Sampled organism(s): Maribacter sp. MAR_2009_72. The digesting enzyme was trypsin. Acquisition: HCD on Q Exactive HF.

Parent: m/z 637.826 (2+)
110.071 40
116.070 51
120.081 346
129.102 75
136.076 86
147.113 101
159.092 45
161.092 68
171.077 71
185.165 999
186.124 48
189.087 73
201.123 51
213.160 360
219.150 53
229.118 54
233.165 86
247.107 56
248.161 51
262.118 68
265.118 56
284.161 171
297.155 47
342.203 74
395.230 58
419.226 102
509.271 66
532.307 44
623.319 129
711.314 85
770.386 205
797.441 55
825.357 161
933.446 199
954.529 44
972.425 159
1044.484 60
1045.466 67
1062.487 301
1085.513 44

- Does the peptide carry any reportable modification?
  No.

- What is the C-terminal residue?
  It is lysine (K).

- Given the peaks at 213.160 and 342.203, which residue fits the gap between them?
  The interval measures 129.043 and matches glutamate (E), residue mass 129.043.

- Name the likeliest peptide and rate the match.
  LVEYFNNFTK
ID confidence: 99%

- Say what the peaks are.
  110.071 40 unassigned
116.070 51 unassigned
120.081 346 F immonium
129.102 75 y_1-H2O+
136.076 86 Y immonium
147.113 101 y_1+
159.092 45 unassigned
161.092 68 unassigned
171.077 71 unassigned
185.165 999 a_2+
186.124 48 unassigned
189.087 73 unassigned
201.123 51 internal VE-CO
213.160 360 b_2+
219.150 53 unassigned
229.118 54 internal VE
233.165 86 unassigned
247.107 56 unassigned
248.161 51 y_2+
262.118 68 internal FN
265.118 56 unassigned
284.161 171 unassigned
297.155 47 unassigned
342.203 74 b_3+
395.230 58 y_3+
419.226 102 unassigned
509.271 66 y_4+
532.307 44 unassigned
623.319 129 y_5+
711.314 85 unassigned
770.386 205 y_6+
797.441 55 unassigned
825.357 161 unassigned
933.446 199 y_7+
954.529 44 unassigned
972.425 159 unassigned
1044.484 60 y_8-H2O+
1045.466 67 y_8-NH3+
1062.487 301 y_8+
1085.513 44 unassigned

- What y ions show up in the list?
  y1, y2, y3, y4, y5, y6, y7 and y8.

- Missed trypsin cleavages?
  No, none.

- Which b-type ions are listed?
  b2 and b3.

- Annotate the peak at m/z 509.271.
  Identity of m/z 509.271: y_4+ - the last 4 residues (NFTK), charge 1+.